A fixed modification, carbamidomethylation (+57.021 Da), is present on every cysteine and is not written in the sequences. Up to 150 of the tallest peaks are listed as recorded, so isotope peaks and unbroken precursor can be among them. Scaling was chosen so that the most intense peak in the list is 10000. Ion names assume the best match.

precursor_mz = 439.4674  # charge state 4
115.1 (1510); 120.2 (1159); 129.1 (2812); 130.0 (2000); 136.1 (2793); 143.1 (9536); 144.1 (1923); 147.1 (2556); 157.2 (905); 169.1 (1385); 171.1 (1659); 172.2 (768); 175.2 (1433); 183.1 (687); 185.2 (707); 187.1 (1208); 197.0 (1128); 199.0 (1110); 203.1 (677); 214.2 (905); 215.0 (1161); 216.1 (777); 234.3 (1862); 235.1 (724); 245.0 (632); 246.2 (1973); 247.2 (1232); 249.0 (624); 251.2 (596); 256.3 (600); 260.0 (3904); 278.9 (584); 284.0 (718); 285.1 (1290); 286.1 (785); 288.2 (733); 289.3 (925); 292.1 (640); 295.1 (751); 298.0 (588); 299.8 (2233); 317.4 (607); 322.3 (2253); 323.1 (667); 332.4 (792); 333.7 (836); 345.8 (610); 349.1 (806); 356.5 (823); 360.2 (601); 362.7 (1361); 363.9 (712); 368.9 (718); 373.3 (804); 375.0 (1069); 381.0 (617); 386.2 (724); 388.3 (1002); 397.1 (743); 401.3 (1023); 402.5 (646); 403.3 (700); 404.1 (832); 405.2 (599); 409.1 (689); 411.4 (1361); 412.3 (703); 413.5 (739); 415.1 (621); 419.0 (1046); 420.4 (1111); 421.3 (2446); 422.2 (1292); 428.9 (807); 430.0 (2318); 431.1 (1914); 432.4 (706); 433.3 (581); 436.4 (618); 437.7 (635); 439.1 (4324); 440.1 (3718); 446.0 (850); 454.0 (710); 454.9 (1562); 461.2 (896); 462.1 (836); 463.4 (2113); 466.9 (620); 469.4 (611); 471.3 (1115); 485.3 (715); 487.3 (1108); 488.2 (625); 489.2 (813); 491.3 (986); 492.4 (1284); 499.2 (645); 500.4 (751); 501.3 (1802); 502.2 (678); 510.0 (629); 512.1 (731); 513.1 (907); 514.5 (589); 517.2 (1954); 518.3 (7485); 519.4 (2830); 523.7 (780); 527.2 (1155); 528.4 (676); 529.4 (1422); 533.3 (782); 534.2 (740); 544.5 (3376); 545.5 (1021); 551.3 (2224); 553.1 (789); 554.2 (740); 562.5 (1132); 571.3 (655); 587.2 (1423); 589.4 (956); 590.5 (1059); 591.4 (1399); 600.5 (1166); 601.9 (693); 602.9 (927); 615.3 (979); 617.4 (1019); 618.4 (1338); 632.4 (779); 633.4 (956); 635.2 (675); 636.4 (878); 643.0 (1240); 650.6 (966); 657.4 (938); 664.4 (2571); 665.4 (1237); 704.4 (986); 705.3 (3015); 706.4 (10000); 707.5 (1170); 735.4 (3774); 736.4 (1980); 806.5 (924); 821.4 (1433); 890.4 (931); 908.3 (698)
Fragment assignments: y1 +R 175.2; y2 +F 322.3; y3 +V 421.3; y4 +P 518.3; y4^2 260.0; y5 +N 632.4; b2 +KR 285.1; b2^2 143.1; b4 +ED 529.4; b6 +YE 821.4; b6^2 411.4; b7 +S 908.3; b7^2 454.9; b9^2 +QS 562.5; imm F 120.2; imm Y 136.1; y4 M+1 519.4
Matches: {"KREDYESQSNPVFR": 0.99}
PTMs: none | Elemental formula: C75H115N23O26 | Calculated monoisotopic mass: 1753.8384 Da | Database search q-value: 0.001 | Organism: Homo sapiens | Measured neutral mass: 1753.840 Da | Residues the ladder does not order: K1-R2, E3-D4, Y5-E6, Q8-S9

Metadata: The sample derives from Homo sapiens. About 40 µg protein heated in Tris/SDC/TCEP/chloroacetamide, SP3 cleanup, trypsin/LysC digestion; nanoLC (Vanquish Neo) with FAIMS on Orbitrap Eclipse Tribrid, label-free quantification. The peptides come from proteins digested with trypsin. Fragmentation was carried out by HCD, with Orbitrap Eclipse as the instrument. Expect fragment mass errors of up to 0.5 m/z.